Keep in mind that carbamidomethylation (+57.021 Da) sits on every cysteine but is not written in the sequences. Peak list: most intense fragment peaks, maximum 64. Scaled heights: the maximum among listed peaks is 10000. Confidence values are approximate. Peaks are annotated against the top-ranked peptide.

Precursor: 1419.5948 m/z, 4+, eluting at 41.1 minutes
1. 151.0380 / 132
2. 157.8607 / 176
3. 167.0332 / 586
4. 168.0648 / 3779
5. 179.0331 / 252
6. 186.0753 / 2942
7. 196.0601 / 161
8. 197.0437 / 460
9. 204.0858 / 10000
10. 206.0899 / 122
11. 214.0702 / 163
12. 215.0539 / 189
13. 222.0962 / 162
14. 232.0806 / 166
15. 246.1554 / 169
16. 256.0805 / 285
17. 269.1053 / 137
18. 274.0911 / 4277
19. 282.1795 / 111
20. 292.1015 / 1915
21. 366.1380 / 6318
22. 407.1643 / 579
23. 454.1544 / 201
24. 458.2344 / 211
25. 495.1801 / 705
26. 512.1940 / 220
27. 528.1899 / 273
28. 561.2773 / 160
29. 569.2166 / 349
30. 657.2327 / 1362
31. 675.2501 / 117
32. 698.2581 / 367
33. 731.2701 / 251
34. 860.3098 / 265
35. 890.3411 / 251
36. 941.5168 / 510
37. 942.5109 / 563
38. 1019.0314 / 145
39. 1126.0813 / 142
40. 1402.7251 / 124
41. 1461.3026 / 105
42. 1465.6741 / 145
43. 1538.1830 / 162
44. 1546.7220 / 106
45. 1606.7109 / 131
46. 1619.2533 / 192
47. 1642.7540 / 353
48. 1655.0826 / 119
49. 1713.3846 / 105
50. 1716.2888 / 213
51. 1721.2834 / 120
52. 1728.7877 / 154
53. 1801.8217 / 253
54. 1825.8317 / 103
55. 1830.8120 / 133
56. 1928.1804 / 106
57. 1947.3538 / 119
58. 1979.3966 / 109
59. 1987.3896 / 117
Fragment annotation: none made
Sequence: unassigned
Measured neutral mass: 5674.350 Da

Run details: The peptides come from proteins digested with trypsin. Ion dissociation was performed by HCD.